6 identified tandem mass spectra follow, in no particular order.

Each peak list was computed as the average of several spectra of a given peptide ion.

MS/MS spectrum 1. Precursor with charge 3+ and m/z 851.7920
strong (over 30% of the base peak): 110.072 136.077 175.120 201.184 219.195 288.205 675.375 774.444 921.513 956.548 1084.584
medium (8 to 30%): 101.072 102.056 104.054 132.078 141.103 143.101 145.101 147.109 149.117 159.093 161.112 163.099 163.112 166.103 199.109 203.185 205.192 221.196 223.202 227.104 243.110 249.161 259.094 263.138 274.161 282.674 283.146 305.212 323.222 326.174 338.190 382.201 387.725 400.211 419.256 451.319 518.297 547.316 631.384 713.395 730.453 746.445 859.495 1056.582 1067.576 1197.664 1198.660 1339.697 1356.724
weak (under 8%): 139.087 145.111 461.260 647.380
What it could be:
- (itraq8)-NQQVFYIGTNQPEVLTEIR (confidence 0.99)
Labelled peaks:
| m/z | ion |
|---|---|
| 956.548 | y(8) |
| 136.077 | immonium Y |
| 921.513 | b(5) |
| 774.444 | b(4) |
| 675.375 | b(3) |
| 1084.584 | b(6) |
| 175.120 | y(1) |
| 288.205 | y(2) |
| 227.104 | int(PE) |
| 419.256 | b(1) |
| 730.453 | y(6) |
| 101.072 | immonium Q |
| 631.384 | y(5) |
| 1356.724 | y(12) |
| 547.316 | b(2) |
| 1198.660 | y(10) |
| 305.212 | intact tag |
| 326.174 | int(PEV) |
| 1197.664 | b(7) |
| 518.297 | y(4) |
| 199.109 | int(PE-CO) |
| 859.495 | y(7) |
| 243.110 | int(NQ) |
| 102.056 | immonium E |
| 1056.582 | a(6) |
| 1339.697 | y(12)-NH3 |
| 746.445 | a(4) |
| 647.380 | a(3) |

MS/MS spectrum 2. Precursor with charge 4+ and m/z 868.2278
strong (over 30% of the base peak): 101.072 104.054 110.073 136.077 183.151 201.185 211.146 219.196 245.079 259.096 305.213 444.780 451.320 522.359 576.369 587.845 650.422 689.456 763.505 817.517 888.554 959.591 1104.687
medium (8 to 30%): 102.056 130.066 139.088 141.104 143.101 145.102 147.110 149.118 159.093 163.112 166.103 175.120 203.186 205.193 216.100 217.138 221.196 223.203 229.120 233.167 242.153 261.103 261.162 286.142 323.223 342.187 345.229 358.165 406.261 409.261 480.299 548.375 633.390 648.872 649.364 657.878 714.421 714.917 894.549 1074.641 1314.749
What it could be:
- (itraq8)-TGLIQAANTGTLFLDEIGDMPLMLQAK(itraq8) (confidence 0.90)
Labelled peaks:
| m/z | ion |
|---|---|
| 451.320 | y(1) |
| 522.359 | y(2) |
| 576.369 | b(3) |
| 1104.687 | y(7) |
| 689.456 | b(4) |
| 817.517 | b(5) |
| 959.591 | b(7) |
| 650.422 | y(3) |
| 763.505 | y(4) |
| 104.054 | immonium M |
| 888.554 | b(6) |
| 101.072 | immonium Q |
| 305.213 | intact tag |
| 894.549 | y(5) |
| 102.056 | immonium E |
| 342.187 | int(MPL) |
| 358.165 | int(LDE) |
| 633.390 | y(3)-NH3 |
| 548.375 | a(3) |
| 286.142 | int(IGD) |
| 406.261 | b(1) |
| 1314.749 | b(11)-H2O |

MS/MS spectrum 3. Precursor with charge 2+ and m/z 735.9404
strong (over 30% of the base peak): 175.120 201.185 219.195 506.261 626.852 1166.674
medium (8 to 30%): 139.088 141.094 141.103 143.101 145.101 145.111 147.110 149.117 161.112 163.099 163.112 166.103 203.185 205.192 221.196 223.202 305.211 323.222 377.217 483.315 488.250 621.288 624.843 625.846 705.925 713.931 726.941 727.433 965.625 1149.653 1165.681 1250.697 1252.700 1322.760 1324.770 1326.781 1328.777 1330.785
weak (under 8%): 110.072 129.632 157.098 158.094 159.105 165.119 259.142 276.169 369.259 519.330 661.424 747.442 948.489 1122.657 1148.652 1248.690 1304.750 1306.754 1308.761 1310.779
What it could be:
- (itraq8)-K(itraq8)LDETTR (confidence 0.99)
Labelled peaks:
| m/z | ion |
|---|---|
| 506.261 | y(4) |
| 175.120 | y(1) |
| 965.625 | b(3) |
| 377.217 | y(3) |
| 727.433 | precursor-NH3^2 |
| 305.211 | intact tag |
| 488.250 | y(4)-H2O |
| 621.288 | y(5) |
| 726.941 | precursor-H2O^2 |
| 276.169 | y(2) |
| 158.094 | y(1)-NH3 |
| 259.142 | y(2)-NH3 |

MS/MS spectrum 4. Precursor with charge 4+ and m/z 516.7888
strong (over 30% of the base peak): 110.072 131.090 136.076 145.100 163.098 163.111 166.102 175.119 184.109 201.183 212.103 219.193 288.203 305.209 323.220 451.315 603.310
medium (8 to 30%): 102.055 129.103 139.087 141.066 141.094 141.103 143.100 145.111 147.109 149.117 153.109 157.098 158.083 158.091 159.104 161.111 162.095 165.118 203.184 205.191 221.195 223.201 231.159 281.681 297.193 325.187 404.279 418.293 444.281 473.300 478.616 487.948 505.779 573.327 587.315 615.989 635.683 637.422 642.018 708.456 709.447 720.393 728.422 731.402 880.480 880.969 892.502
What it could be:
- (itraq8)-REFYEK(itraq8)PTTER (confidence 0.90)
Labelled peaks:
| m/z | ion |
|---|---|
| 175.119 | y(1) |
| 136.076 | immonium Y |
| 603.310 | y(5) |
| 305.209 | intact tag |
| 102.055 | immonium E |
| 573.327 | b(2)-NH3 |
| 231.159 | b(1)^2 |
| 487.948 | b(6)^3 |
| 720.393 | b(3)-NH3 |
| 158.091 | y(1)-NH3 |
| 880.969 | b(9)^2 |
| 731.402 | b(6)^2 |
| 709.447 | a(3) |

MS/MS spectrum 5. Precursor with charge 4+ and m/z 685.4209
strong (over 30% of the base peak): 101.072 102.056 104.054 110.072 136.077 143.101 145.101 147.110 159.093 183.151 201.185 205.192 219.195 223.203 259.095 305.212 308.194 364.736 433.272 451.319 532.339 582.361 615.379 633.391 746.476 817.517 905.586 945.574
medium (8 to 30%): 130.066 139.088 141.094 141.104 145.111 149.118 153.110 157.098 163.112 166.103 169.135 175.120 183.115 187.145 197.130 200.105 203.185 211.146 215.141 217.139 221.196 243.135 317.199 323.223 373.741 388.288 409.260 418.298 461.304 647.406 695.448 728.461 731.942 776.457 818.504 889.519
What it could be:
- (itraq8)-QVTIAQLEDVK(itraq8)PLLMK(itraq8) (confidence 0.99)
Labelled peaks:
| m/z | ion |
|---|---|
| 451.319 | y(1) |
| 433.272 | b(1) |
| 305.212 | intact tag |
| 633.391 | b(3) |
| 104.054 | immonium M |
| 905.586 | y(5) |
| 615.379 | b(3)-H2O |
| 101.072 | immonium Q |
| 746.476 | b(4) |
| 582.361 | y(2) |
| 532.339 | b(2) |
| 102.056 | immonium E |
| 945.574 | b(6) |
| 817.517 | b(5) |
| 776.457 | int(EDVK(itraq8)) |
| 695.448 | y(3) |
| 647.406 | int(DVK(itraq8)) |
| 728.461 | b(4)-H2O |

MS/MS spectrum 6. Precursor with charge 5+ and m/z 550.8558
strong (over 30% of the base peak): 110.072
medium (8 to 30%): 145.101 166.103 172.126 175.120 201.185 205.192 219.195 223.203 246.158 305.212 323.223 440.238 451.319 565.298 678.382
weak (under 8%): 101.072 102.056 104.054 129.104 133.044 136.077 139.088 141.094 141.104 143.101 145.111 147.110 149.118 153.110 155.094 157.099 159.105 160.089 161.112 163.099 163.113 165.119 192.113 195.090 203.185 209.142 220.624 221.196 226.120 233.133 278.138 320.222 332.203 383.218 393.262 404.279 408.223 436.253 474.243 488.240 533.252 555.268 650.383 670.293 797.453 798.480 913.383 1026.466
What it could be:
- (itraq8)-MELHC(cam)PQC(cam)QHVLDQDN(deam)GHAR (confidence 0.99)
Labelled peaks:
| m/z | ion |
|---|---|
| 110.072 | immonium H |
| 440.238 | y(4) |
| 565.298 | b(2) |
| 175.120 | y(1) |
| 305.212 | intact tag |
| 246.158 | y(2) |
| 678.382 | b(3) |
| 101.072 | immonium Q |
| 192.113 | y(3)^2 |
| 555.268 | y(5) |
| 133.044 | immonium C(cam) |
| 436.253 | b(1) |
| 220.624 | y(4)^2 |
| 278.138 | y(5)^2 |
| 226.120 | int(PQ) |
| 104.054 | immonium M |
| 408.223 | b(4)^2 |
| 102.056 | immonium E |
| 488.240 | b(5)^2 |
| 650.383 | a(3) |
| 383.218 | y(3) |
| 913.383 | y(8) |
| 670.293 | y(6) |
| 1026.466 | y(9) |
| 195.090 | int(GH) |

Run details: The origin of the sample is Escherichia coli. For these spectra the fragmentation method was HCD.